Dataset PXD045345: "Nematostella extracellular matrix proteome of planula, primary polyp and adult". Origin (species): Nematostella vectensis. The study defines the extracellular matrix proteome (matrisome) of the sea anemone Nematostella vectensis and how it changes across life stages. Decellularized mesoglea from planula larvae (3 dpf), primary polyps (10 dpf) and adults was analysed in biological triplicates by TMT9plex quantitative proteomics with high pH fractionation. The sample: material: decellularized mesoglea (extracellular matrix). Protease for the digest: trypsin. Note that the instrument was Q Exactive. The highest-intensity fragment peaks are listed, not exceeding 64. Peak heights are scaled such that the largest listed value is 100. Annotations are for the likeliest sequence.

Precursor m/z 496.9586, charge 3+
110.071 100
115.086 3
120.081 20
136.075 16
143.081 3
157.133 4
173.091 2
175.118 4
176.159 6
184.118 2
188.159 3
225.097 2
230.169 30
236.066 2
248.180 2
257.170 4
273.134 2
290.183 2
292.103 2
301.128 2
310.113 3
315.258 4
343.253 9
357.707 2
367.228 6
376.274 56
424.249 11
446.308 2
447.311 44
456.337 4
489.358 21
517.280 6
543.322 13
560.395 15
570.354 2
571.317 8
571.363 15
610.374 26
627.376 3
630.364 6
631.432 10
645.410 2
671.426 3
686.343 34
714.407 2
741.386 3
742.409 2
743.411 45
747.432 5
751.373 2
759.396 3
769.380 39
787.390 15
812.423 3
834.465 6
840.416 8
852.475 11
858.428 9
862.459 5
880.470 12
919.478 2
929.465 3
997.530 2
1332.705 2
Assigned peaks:
376.274 y1 +K[TMT6plex]
489.358 y2 +I
560.395 y3 +A
631.432 y4 +A
367.228 b1 +[TMT6plex]-H
184.118 b1^2
424.249 b2 +G
571.317 b3 +F
686.343 b4 +D
787.390 b5 +T
858.428 b6 +A
929.465 b7 +A
769.380 b5-H2O
840.416 b6-H2O
543.322 a3
759.396 a5
115.086 internal AA-CO
143.081 internal AA
173.091 internal TA
110.071 imm H
120.081 imm F
230.169 cleaved tag
Proposed peptide: [TMT6plex]-HGFDTAAAIK[TMT6plex]
Posterior probability: 0.99
Mods: a TMT 6/10/11-plex tag on the N-terminus and a TMT 6/10/11-plex tag on K10
Elemental formula: C62[13C]8H111N15[15N]2O18
Monoisotopic mass: 1487.8502 Da
Protein: Uncharacterized protein (NEMVEDRAFT_v1g207295, A7S5X4)
Protein's organism: Nematostella vectensis